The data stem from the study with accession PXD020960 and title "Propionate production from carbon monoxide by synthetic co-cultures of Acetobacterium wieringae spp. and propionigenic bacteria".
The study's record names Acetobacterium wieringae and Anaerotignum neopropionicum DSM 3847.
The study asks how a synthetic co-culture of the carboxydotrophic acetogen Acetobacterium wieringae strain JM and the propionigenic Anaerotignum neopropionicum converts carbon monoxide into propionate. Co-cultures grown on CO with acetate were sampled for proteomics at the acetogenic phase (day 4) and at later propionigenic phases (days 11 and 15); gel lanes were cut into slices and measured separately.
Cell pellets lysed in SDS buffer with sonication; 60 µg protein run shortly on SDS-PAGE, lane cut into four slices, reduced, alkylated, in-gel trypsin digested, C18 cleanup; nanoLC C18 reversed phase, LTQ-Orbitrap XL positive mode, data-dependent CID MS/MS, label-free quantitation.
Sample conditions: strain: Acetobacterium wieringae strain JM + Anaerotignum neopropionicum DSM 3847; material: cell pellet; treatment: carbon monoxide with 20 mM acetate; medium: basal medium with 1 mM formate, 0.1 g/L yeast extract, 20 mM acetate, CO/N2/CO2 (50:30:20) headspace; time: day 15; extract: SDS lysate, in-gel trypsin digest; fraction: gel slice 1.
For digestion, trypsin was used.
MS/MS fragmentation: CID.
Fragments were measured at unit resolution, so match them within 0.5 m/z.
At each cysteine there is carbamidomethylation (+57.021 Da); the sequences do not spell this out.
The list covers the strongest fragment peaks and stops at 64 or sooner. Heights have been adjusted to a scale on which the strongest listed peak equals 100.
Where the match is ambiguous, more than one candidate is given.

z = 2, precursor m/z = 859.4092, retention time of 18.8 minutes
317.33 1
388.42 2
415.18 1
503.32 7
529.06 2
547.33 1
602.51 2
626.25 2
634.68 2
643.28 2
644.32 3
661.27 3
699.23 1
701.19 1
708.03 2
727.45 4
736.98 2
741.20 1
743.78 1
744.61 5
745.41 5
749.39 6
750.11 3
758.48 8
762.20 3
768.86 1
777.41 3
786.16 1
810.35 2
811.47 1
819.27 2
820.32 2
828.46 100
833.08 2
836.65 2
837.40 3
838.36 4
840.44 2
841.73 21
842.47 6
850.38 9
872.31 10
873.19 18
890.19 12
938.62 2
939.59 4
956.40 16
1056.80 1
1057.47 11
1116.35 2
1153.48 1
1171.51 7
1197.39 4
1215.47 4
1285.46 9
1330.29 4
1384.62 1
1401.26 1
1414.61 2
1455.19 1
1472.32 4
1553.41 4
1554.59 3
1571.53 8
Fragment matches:
y5: 503.32
b6-NH3: 644.32
b6: 661.27
y14-H2O++: 749.39
y14++: 758.48
b7: 762.20
y8-H2O: 810.35
y8: 828.46
prec-H2O++: 850.38
b8-H2O: 872.31
b8-NH3: 873.19
b8: 890.19
y9: 956.40
y10: 1057.47
b10: 1116.35
y11: 1171.51
b11-H2O: 1197.39
b11: 1215.47
y12: 1285.46
b12: 1330.29
b15-H2O: 1553.41
b15: 1571.53
Suggested sequence: AMTENNTQPEVDAAVK, probability 99%
Calculated mass: 1716.7989 Da
Error: +2.9 ppm
Share of listed intensity explained: 68%
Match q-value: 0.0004
Measured neutral mass: 1716.804 Da
Cleavage: one end was not made by the enzyme
Order not shown by the fragments: A1-M2, T3-E4, P9-E10, A13-V15